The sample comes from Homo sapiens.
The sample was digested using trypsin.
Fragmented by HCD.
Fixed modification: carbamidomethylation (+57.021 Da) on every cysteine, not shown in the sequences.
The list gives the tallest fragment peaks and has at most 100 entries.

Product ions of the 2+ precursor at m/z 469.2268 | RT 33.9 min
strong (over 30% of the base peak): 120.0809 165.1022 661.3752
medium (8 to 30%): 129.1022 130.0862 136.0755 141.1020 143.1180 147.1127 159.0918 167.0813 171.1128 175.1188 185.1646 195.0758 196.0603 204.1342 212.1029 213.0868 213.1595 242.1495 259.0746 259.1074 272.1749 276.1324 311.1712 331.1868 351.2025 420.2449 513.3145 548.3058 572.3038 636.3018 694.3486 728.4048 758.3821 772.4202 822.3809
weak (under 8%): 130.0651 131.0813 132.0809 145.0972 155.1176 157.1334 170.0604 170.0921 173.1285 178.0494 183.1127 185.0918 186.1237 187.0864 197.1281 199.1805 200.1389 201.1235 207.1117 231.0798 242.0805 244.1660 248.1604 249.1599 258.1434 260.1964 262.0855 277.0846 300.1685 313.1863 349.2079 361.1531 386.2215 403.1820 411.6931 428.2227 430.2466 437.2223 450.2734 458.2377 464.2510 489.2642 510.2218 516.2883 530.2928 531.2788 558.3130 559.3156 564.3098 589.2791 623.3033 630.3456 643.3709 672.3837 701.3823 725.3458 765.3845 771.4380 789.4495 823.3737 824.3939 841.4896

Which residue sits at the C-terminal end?
K, lysine.

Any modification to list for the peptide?
Yes. Reportable: oxidation on M2.

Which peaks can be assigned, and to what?
y1 +K = 147.1127, y2 +G = 204.1342, y3 +F = 351.2025, y4 +V = 450.2734, y5 +N = 564.3098, y6++ +P = 331.1868, b2 +EM(ox) = 277.0846, y1-H2O = 129.1022, y1-NH3 = 130.0862, y2-H2O = 186.1237, b2-CH4SO = 213.0868, b2-H2O = 259.0746, PNV internal = 311.1712, PNVF internal = 458.2377, imm F = 120.0809

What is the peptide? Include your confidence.
#1 EM(ox)PNVFGK, 0.99

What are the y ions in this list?
y1, y2, y3, y4, y5 and y6.